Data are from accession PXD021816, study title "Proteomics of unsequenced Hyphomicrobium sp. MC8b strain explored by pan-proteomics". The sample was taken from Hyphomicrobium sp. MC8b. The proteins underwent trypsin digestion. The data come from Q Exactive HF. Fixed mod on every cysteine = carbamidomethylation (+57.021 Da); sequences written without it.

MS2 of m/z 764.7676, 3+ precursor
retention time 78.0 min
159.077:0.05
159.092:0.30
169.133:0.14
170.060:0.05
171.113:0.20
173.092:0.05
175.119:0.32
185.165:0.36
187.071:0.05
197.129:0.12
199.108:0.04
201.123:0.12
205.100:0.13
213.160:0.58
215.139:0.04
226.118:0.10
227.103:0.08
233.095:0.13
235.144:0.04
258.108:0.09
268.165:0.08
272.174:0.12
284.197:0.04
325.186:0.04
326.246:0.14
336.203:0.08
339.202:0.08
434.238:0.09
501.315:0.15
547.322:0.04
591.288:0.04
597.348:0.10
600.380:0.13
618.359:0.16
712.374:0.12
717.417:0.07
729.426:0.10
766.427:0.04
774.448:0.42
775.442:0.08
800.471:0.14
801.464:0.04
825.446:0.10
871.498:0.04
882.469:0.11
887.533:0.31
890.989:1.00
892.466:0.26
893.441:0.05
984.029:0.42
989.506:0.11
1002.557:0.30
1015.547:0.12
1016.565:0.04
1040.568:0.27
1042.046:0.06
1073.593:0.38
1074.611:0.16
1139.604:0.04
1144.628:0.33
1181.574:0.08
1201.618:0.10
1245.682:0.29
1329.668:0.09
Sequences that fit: no peptide assigned
Measured neutral mass: 2291.281 Da